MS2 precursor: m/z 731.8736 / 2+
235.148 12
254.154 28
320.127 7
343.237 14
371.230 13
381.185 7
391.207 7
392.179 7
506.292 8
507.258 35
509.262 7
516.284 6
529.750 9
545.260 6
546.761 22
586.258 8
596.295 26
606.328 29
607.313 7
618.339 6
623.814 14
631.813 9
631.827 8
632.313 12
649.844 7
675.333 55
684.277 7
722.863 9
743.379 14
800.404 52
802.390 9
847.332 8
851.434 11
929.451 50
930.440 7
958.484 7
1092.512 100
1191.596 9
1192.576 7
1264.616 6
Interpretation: LSAVYEGHVSC[+71.0371]VK (confidence 99%)
Modifications: propionamide on C11
Formula: C64H103N17O20S
Intensity explained: 74%
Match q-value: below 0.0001
Protein match: Myotrophin (MTPN, P58546)
Protein's organism: Homo sapiens
Cleavage: one end was not made by the enzyme
Order not shown by the fragments: S10-K13
What each peak is:
507.258,y4
606.328,y5 +V
743.379,y6 +H
800.404,y7 +G
929.451,y8 +E
1092.512,y9 +Y
546.761,y9++
1191.596,y10 +V
596.295,y10++
631.813,y11++ +A
675.333,y12++ +S
371.230,b4
254.154,b3-H2O
516.284,b5-H2O
343.237,a4
722.863,p-H2O++
392.179,internal VYE
632.313,y11++ isotope

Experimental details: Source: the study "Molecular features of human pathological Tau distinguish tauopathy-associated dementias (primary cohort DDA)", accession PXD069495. Species sampled: Homo sapiens. Recorded for this sample: material: cerebral cortex; clinical group: chronic traumatic encephalopathy; extract: sarkosyl-insoluble fraction. The proteins underwent trypsin digestion. Mass spectrometer: timsTOF Pro.